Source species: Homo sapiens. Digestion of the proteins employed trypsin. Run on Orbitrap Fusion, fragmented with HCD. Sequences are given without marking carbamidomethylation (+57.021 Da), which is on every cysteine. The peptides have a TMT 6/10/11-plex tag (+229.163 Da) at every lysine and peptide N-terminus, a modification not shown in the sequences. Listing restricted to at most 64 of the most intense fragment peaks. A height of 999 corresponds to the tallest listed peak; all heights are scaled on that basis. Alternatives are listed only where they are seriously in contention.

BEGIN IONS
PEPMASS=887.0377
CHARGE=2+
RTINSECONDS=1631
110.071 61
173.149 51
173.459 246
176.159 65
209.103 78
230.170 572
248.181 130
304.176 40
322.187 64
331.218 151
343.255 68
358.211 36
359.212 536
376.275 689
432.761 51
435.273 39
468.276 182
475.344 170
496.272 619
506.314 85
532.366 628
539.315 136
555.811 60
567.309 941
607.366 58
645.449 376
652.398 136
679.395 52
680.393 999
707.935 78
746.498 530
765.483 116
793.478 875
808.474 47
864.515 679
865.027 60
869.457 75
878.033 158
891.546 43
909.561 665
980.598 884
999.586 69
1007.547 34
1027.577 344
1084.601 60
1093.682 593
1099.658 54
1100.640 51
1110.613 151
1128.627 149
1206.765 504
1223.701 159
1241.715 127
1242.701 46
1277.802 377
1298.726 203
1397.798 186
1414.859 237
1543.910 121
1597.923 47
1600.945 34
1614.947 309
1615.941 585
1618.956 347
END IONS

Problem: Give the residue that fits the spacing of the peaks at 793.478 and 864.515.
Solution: A residue mass of 71.037, that of alanine (A), matches the observed gap of 71.037.

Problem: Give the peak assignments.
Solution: 110.071 [imm H] | 209.103 [HA internal] | 230.170 [whole tag] | 322.187 [HAL internal] | 331.218 [a1] | 359.212 [b1] | 376.275 [y1] | 432.761 [b6^2] | 435.273 [HALL internal] | 468.276 [a2] | 475.344 [y2] | 496.272 [b2] | 532.366 [y3] | 539.315 [a3] | 555.811 [b8-H2O^2] | 567.309 [b3] | 645.449 [y4] | 652.398 [a4] | 680.393 [b4] | 707.935 [y11^2] | 746.498 [y5] | 765.483 [a5] | 793.478 [b5] | 864.515 [b6] | 878.033 [prec-H2O^2] | 891.546 [y6-H2O] | 909.561 [y6] | 980.598 [y7] | 999.586 [a7] | 1027.577 [b7] | 1093.682 [y8] | 1110.613 [b8-H2O] | 1128.627 [b8] | 1206.765 [y9] | 1223.701 [b9-H2O] | 1241.715 [b9] | 1277.802 [y10] | 1298.726 [b10] | 1397.798 [b11] | 1414.859 [y11]

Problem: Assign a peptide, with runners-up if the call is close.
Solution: EHALLAYTLGVK
Est. probability: 0.99